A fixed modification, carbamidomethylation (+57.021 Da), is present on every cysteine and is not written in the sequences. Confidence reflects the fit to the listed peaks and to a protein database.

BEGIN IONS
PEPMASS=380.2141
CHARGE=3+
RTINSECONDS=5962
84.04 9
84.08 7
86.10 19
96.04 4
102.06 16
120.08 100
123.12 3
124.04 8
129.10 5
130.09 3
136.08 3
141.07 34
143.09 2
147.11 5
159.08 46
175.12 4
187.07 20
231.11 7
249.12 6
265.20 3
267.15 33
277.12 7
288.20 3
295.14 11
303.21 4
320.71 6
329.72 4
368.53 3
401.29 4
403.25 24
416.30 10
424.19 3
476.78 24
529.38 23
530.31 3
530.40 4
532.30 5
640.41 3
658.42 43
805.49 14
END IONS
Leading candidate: GEFFELIRK
P(correct): 99%
Share of listed intensity explained: 85%; Cleavages seen: 7 of 8; From protein: cGMP-specific 3',5'-cyclic phosphodiesterase (PDE5A, O76074); Taxon: Homo sapiens
Ion assignments:
120.08  immonium F
159.08  a2
658.42  y5
267.15  int. FF-CO
403.25  y6²⁺
476.78  y7²⁺
529.38  y4
187.07  b2
86.10  immonium L/I
102.06  immonium E
805.49  y6
295.14  int. FF
416.30  y3
84.04  immonium E-H2O
277.12  int. EF
84.08  immonium K-NH3
320.71  y5-H2O²⁺
249.12  int. EF-CO
129.10  y1-H2O
147.11  y1
532.30  y8-H2O²⁺
329.72  y5²⁺
303.21  y2
424.19  int. EFF
130.09  y1-NH3
640.41  y5-H2O
265.20  y4²⁺

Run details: Sample organism: Homo sapiens. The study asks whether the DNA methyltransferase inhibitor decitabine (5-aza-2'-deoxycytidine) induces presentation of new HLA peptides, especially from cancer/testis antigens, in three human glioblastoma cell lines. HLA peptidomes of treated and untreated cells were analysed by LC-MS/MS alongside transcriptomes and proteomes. Experimental condition: material: glioblastoma cell line cells. Ions fragmented via HCD.